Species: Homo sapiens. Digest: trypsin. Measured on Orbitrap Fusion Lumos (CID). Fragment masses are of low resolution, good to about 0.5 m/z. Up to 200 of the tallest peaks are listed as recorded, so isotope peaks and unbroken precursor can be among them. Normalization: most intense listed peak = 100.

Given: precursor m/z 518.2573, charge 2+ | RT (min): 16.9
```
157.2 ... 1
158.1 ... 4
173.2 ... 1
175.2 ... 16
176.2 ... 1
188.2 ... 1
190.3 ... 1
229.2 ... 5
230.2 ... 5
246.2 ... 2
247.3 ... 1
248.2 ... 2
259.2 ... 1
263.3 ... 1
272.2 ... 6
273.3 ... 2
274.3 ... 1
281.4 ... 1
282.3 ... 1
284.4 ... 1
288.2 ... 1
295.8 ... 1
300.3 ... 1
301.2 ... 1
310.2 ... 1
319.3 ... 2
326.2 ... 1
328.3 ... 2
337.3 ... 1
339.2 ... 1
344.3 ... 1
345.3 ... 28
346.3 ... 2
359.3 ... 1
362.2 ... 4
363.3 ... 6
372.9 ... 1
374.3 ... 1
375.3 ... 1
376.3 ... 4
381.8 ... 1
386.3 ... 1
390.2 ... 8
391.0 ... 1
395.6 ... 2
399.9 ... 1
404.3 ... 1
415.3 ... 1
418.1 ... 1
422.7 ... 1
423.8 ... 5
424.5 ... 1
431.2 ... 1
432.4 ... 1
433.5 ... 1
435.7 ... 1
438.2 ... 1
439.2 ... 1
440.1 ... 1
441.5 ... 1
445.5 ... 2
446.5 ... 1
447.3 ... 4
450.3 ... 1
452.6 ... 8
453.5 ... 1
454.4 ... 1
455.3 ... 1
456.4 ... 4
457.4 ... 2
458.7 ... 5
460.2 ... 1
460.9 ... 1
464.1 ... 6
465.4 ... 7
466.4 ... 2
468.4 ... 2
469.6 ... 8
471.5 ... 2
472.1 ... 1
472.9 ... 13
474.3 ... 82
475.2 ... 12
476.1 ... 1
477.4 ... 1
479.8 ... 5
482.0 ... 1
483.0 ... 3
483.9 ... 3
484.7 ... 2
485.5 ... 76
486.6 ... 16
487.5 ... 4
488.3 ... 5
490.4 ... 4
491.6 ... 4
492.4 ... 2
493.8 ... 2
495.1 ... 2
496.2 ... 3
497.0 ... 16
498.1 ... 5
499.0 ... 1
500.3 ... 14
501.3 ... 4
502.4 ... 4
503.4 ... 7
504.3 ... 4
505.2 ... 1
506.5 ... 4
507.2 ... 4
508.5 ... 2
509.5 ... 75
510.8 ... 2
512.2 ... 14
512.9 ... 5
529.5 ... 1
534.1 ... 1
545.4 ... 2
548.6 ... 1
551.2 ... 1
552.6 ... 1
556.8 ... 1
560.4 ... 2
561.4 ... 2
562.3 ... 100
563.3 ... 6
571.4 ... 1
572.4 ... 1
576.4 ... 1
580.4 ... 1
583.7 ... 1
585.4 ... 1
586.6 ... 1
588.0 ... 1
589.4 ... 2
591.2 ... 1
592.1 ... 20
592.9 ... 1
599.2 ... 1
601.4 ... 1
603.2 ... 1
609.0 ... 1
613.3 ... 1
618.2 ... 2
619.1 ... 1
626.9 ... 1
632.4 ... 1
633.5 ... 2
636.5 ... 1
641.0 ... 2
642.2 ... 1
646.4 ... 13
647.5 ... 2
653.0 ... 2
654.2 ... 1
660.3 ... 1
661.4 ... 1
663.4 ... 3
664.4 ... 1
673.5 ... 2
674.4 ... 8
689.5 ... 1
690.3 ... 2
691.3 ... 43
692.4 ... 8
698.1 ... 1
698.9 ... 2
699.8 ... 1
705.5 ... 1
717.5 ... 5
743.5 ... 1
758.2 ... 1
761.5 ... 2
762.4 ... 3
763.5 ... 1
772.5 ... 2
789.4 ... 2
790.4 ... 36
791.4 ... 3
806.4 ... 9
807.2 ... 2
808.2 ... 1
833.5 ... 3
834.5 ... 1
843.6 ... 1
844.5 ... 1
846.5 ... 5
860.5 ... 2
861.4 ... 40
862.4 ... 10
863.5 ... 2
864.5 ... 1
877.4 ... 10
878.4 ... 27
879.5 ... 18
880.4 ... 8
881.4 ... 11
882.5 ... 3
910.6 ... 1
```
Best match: (tmt)-C(cam)GDEVAR
Probability: 99%
Mods: a TMT 6/10/11-plex tag on the N-terminus and carbamidomethylation on C1
Molecular formula: C38[13C]4H71N12[15N]O15S
Calculated monoisotopic mass: 1034.5018 Da
Precursor mass error: -1.7 ppm
Matched intensity: 47%
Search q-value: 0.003
Protein match: Phosphorylase b kinase regulatory subunit alpha, skeletal muscle isoform (PHKA1, P46020)
Taxon: Homo sapiens
Neutral mass: 1034.500 Da
Fragment assignments: y1 175.2, y3 345.3, y4 474.3, y5 589.4, y6 646.4, b1 390.2, b2 447.3, b3 562.3, b4 691.3, b5 790.4, b6 861.4, y1-NH3 158.1, y4-H2O 456.4, a1 362.2, a4 663.4, a5 762.4, parent-H2O^2 509.5, b1+i 391.0, y4+i 475.2, b3+i 563.3, y6+i 647.5, b4+i 692.4, b5+i 791.4, b6+i 862.4